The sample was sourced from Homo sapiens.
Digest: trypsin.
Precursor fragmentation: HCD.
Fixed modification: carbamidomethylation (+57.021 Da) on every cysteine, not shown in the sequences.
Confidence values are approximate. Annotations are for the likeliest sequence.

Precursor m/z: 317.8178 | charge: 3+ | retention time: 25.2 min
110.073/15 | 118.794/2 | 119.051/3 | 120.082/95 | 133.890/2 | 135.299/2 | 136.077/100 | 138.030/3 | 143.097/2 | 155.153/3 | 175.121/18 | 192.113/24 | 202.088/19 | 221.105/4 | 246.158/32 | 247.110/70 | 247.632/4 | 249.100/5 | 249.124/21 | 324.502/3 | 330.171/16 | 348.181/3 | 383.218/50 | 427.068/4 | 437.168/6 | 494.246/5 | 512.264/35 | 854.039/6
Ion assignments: 175.121 [y1] | 246.158 [y2] | 383.218 [y3] | 192.113 [y3(2+)] | 512.264 [y4] | 330.171 [y5(2+)] | 110.073 [imm(H)] | 120.082 [imm(F)] | 136.077 [imm(Y)]
Peptide candidates:
  EYFQ[+0.9840]HAR: 99%
Mods: deamidation on Q4; Molecular formula: C43H58N12O13; Species: Homo sapiens